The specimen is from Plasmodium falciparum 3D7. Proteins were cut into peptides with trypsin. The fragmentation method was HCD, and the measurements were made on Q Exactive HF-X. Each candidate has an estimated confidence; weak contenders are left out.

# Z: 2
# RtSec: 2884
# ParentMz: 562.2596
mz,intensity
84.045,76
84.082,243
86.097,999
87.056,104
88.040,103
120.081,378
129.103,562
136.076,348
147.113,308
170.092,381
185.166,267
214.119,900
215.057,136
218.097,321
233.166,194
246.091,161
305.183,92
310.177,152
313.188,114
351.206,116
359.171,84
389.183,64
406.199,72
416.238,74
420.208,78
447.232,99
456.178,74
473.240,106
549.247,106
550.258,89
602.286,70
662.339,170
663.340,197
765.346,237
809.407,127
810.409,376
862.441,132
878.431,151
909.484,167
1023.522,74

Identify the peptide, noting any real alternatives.
NMIYEYYK
Estimated confidence: 99%

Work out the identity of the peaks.
86.097 immonium L/I; 129.103 y_1-H2O; 136.076 immonium Y; 218.097 a_2; 147.113 y_1; 84.082 immonium K-NH3; 765.346 y_5; 246.091 b_2; 310.177 y_2; 878.431 y_6; 473.240 y_3; 87.056 a_1; 359.171 b_3; 84.045 immonium E-H2O; 456.178 YEY internal; 406.199 IYE internal; 602.286 y_4

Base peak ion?
m/z 86.097 represents immonium L/I, namely the immonium ion of leucine or isoleucine.

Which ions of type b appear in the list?
b2 and b3.

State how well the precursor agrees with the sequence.
The calculated m/z is 562.2601, so the error is -0.8 ppm.